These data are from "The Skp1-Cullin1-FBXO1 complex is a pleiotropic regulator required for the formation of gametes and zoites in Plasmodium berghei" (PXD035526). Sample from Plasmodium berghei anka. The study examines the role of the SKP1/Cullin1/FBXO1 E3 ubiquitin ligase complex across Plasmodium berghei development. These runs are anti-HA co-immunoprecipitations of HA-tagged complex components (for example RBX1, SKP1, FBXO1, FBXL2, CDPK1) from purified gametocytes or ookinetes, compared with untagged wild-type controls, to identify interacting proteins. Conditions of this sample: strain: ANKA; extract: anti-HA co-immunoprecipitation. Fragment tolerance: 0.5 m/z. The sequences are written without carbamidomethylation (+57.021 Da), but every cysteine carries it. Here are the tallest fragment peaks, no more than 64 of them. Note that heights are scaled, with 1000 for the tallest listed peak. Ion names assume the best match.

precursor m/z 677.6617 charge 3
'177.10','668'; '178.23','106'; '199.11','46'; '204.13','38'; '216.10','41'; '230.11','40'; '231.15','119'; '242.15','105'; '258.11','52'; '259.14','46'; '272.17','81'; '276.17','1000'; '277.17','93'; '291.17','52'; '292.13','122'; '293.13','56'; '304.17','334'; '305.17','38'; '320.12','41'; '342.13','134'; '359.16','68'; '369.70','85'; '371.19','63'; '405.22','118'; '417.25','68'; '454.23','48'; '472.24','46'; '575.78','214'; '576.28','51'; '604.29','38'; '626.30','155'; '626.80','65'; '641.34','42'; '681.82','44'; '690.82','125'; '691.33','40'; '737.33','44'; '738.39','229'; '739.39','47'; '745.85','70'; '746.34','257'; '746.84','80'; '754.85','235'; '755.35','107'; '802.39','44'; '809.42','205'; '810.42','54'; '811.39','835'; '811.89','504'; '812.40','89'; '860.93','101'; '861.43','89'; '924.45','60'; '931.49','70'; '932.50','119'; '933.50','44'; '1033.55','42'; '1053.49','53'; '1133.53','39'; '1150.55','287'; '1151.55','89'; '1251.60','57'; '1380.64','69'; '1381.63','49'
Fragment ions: no ion series assigned
Call: unidentified
Observed mass: 2029.963 Da